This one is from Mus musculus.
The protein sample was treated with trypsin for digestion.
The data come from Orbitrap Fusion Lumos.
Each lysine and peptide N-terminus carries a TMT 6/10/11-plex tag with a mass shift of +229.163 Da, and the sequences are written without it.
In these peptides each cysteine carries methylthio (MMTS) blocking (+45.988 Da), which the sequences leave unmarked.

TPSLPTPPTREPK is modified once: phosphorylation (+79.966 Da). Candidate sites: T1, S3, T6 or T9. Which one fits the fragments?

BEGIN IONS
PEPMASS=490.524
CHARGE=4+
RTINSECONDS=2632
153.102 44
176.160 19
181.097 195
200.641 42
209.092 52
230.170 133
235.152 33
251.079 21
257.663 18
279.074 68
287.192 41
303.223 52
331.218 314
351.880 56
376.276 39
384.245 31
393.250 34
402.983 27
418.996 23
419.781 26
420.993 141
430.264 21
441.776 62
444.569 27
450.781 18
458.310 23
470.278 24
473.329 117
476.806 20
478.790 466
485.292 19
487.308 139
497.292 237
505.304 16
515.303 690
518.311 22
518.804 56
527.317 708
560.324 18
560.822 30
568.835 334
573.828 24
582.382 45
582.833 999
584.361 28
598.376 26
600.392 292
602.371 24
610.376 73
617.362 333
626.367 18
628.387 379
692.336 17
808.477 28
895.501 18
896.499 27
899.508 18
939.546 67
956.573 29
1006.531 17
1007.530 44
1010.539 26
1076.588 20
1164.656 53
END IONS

The site of modification is T6; the peptide is TPSLPT[Phospho]PPTREPK. Take y9+++ at 444.569, b3+ at 515.303 and b4+ at 628.387: this evidence fits T6 and not S3. Evidence: y7+++ at 351.880, y6++ at 478.790 and y7++ at 527.317. Fits T6. Does not fit T9. Looking at b1+ at 331.218, b3+ at 515.303 and b4+ at 628.387, the match is with T6, not with T1.

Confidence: high, 99%
Fragment ions:
376.28 y1+
473.33 y2+
602.37 y3+
430.26 y5++
956.57 y6+
478.79 y6++
527.32 y7++
351.88 y7+++
444.57 y9+++
331.22 b1+
515.30 b3+
628.39 b4+
584.36 y3-H2O+
939.55 y6-NH3+
470.28 y6-NH3++
518.31 y7-H2O++
518.80 y7-NH3++
568.84 y8-H3PO4++
617.36 y9-H3PO4++
497.29 b3-H2O+
610.38 b4-H2O+
808.48 b6-H3PO4+
303.22 a1+
487.31 a3+
600.39 a4+
251.08 int PT[Phospho]-CO
279.07 int PT[Phospho]
230.17 whole tag